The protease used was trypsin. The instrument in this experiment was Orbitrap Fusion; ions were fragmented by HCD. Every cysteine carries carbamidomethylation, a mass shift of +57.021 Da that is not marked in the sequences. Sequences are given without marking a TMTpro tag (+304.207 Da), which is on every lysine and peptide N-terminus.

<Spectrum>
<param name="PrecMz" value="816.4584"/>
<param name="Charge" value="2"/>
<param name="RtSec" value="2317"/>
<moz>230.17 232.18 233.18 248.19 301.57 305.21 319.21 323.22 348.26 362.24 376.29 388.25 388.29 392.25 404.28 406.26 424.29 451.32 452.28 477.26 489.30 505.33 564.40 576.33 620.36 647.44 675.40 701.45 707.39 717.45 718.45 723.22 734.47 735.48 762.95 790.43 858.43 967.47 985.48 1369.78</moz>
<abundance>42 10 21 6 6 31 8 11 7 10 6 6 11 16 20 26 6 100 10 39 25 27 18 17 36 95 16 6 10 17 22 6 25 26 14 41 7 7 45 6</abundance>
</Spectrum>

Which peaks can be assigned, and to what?
305.21 intact tag, 406.26 b1, 451.32 y1, 505.33 b2, 620.36 b3, 647.44 y3, 707.39 b4, 967.47 b6-H2O, 985.48 b6

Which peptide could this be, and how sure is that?
1. TVDSYDPVK	very high

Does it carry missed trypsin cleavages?
Zero.

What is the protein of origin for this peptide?
Kelch-like protein 2 (Klhl2, F1LZF0), residues 369 to 377 (not unique: other genes encoding it, 1).

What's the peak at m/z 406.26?
At m/z 406.26 the ion is b1, which denotes the first residue (T), charge 1+.